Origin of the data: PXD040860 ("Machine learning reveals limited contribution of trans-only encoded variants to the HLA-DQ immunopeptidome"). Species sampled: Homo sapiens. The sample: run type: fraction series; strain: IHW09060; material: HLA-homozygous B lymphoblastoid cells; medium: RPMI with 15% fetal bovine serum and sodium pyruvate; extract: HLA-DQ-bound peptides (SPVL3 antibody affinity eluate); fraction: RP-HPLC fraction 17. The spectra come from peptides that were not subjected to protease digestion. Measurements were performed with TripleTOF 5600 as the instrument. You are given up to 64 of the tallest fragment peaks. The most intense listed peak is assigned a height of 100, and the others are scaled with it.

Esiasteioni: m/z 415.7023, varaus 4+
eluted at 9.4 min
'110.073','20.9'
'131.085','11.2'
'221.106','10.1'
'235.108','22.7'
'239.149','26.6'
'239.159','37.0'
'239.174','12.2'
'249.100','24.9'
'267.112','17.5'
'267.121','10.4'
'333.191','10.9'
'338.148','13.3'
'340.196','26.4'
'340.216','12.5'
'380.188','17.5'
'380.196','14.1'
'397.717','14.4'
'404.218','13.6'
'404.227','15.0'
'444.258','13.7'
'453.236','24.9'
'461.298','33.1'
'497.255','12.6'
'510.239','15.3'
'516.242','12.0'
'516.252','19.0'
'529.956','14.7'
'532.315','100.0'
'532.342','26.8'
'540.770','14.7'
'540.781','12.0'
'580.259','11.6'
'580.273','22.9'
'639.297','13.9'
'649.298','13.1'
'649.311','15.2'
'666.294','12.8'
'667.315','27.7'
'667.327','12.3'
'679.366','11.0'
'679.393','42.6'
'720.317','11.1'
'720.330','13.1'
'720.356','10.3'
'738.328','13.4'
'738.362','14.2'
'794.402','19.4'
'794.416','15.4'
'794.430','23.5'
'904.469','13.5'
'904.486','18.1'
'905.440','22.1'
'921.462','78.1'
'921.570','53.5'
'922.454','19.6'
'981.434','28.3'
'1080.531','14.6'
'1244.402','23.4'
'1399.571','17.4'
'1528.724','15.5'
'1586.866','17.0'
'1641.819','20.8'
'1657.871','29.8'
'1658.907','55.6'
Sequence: LEHAESAQDFASRAK (very strong)
Modifications: none
Mass error: -12.7 ppm
Explained intensity: 44%
Cleavages seen: 9 of 14
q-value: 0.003
From protein: Vacuole membrane protein 1 (VMP1, Q96GC9)
Protein's organism: Homo sapiens
Measured neutral mass: 1658.780 Da
Fragment annotation:
110.073 → immonium H
249.100 → int EH-H2O
267.112 → int EH
338.148 → int EHA
340.196 → y6^2
380.196 → b3
397.717 → y7^2
444.258 → y4-NH3
453.236 → y8-NH3^2
461.298 → y4
497.255 → y9^2
516.242 → y14^3
532.315 → y5
540.770 → y10^2
580.273 → b5
649.298 → b6-H2O
667.315 → b6
679.393 → y6
720.330 → b7-H2O
738.328 → b7
794.416 → y7
904.469 → y8-H2O
905.440 → y8-NH3
922.454 → y8
981.434 → b9
1080.531 → y10
1528.724 → y14-H2O